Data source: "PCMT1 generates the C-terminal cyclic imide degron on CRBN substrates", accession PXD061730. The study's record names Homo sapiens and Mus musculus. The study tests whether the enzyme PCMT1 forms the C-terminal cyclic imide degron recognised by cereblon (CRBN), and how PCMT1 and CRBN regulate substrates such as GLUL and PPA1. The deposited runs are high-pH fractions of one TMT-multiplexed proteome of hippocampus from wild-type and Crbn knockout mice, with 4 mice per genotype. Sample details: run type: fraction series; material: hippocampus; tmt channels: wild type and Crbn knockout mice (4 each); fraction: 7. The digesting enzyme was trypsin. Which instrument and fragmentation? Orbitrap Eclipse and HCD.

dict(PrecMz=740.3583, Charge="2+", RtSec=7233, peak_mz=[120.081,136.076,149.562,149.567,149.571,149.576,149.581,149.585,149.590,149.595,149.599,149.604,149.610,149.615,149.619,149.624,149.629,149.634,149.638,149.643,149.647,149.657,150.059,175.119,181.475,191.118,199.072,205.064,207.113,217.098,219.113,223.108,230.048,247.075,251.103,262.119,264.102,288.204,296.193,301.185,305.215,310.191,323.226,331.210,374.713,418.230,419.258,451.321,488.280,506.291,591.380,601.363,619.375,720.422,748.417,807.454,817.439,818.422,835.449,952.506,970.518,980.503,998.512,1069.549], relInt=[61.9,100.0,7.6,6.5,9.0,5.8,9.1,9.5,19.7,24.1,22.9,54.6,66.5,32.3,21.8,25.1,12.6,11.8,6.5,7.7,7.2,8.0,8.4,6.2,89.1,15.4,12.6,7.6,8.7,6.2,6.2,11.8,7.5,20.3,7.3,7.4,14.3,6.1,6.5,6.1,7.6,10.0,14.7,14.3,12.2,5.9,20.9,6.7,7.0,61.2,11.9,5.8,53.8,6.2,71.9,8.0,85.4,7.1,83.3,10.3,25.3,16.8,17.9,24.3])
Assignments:
m/z 136.076: imm(Y)
m/z 817.439: b5-18
m/z 835.449: b5
m/z 748.417: b4
m/z 120.081: imm(F)
m/z 506.291: b2
m/z 619.375: b3
m/z 970.518: a6
m/z 1069.549: b7
m/z 419.258: b1
m/z 247.075: y2-17
m/z 998.512: b6
m/z 980.503: b6-18
m/z 191.118: internal-AF-28
m/z 264.102: y2
m/z 591.380: a3
m/z 223.108: internal-SY-28
m/z 150.059: y1
m/z 807.454: a5
m/z 305.215: cleaved tag
m/z 262.119: internal-FN
m/z 251.103: internal-SY
m/z 818.422: b5-17
m/z 488.280: b2-18
m/z 720.422: a4
m/z 219.113: internal-AF
m/z 601.363: b3-18
Likeliest peptide: [+304.2071]-NSLESYAFNM, probability 0.99
Mass error: -1.1 ppm | Share of listed intensity explained: 56% | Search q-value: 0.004 | Measured neutral mass: 1478.702 Da